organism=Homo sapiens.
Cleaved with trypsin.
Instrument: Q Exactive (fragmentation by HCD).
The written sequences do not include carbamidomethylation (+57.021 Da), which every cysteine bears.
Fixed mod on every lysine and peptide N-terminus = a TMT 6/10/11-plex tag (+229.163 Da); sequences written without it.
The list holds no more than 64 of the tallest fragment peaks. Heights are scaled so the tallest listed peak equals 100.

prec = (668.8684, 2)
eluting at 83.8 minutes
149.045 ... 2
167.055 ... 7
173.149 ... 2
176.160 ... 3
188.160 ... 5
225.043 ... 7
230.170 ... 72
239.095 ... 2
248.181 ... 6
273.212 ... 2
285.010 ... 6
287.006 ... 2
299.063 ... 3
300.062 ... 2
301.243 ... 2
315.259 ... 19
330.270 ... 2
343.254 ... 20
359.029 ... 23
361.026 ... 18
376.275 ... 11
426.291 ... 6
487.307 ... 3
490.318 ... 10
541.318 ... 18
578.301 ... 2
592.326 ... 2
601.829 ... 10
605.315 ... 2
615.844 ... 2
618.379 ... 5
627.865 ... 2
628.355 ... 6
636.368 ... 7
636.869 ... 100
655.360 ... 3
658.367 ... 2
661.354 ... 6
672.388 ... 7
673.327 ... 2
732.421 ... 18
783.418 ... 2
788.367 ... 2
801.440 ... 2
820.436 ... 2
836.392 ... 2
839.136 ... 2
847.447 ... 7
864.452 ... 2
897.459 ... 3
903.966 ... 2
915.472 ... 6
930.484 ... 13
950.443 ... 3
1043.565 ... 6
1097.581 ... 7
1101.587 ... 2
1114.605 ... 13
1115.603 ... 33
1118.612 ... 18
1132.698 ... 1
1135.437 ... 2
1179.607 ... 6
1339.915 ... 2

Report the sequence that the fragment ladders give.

Precursor at m/z 668.8684 and 2+, hence neutral mass 1335.722 Da.

y fragments, read from the C-terminus, starting with one water and one proton (19.018):
y1 376.275: +357.257 = K(+229.16)
y2 490.318: +114.043 = N
y3 618.379: +128.061 = Q
y4 732.421: +114.042 = N
y5 847.447: +115.026 = D
Remainder from the last y ion to MH+: 489.28 = a mass that would fit L/I + M(+15.99), or P + Y, after taking off the terminal +229.16

b ladder (N-terminus first), start = proton (1.007):
b1 343.254: +342.247 = L/I with the terminal +229.16
b3 605.315: +262.061 = a mass that would fit D + M(+15.99), or M + M

From b 343.254, y 847.447 and the neutral mass: 147.04 = M(+15.99)

Assigned peptide LM(ox)DNQNK, theoretical mass 1335.722 Da. The mass differences alone cannot distinguish L from I.

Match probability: 99%
Peak labels: 230.170 (tag ion), 315.259 (a1), 343.254 (b1), 376.275 (y1), 426.291 (b2-CH4SO), 490.318 (y2), 541.318 (b3-CH4SO), 605.315 (b3), 618.379 (y3), 636.869 (precursor-CH4SO++), 655.360 (b4-CH4SO), 732.421 (y4), 783.418 (b5-CH4SO), 847.447 (y5), 897.459 (b6-CH4SO), 930.484 (y6-CH4SO)